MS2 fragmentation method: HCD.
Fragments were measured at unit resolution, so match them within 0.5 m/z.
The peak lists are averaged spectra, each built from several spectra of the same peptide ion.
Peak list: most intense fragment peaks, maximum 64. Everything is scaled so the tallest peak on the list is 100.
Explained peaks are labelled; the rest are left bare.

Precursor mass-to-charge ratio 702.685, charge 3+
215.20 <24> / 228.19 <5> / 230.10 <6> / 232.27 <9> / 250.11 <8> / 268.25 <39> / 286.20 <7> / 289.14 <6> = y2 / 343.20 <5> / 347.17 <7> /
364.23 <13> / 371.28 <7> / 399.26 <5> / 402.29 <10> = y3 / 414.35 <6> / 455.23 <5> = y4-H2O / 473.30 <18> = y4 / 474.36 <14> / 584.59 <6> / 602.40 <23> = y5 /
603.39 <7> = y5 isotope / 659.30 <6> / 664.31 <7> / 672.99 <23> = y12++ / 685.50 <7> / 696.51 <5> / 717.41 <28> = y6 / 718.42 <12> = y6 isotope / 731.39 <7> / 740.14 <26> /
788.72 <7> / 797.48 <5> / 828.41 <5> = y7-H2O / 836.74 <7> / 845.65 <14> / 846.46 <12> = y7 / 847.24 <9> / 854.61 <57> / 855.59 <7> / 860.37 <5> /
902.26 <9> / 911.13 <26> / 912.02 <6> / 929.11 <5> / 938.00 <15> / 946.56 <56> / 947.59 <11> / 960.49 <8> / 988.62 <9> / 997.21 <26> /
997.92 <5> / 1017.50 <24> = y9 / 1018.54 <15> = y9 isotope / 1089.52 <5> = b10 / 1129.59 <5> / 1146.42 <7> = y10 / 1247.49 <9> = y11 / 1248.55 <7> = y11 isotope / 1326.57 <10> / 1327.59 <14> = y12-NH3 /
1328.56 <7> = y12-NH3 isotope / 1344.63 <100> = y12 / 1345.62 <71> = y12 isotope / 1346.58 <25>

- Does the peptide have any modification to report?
  Yes. To be listed: a heavy SILAC label on L1.

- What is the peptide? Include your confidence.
  L[Label:13C(6)]TAINDKPTEGNEDEALNR
Probability correct: 99%

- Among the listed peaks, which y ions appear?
  y2, y3, y4, y5, y6, y7, y9, y10, y11 and y12.